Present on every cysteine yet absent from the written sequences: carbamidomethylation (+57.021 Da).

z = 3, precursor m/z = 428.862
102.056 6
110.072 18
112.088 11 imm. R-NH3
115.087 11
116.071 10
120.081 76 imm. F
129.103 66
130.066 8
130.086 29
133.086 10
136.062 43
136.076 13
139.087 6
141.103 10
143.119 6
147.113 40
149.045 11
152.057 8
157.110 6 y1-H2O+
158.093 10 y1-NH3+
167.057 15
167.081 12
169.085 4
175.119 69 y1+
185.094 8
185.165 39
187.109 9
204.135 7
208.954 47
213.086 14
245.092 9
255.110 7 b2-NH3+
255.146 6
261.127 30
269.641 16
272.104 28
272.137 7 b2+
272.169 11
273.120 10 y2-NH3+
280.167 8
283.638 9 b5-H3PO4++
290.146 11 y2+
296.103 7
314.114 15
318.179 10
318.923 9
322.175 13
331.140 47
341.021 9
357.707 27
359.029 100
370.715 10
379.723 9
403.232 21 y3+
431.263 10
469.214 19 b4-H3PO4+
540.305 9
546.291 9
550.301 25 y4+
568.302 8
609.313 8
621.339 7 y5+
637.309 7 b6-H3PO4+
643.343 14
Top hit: DRQS(+79.97)PAFLDR - secure
Modifications: phosphorylation on S4
Monoisotopic mass: 1283.5660 Da
Matched intensity: 25%
Cleavages seen: 6 of 9
Measured neutral mass: 1283.564 Da
Residues the ladder does not order: D1-R2, Q3-P5

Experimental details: The sample under study is from Neurospora crassa. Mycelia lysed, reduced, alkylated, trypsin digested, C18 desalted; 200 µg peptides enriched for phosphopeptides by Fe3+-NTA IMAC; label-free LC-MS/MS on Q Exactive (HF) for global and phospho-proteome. Recorded for this sample: strain: FGSC 2489; genotype: wild type; medium: Vogel's salts, pre-grown on 2% sucrose; treatment: D-galacturonic acid + L-rhamnose; dose: 1 mM each; time: 2 minute; extract: IMAC phosphopeptide enrichment.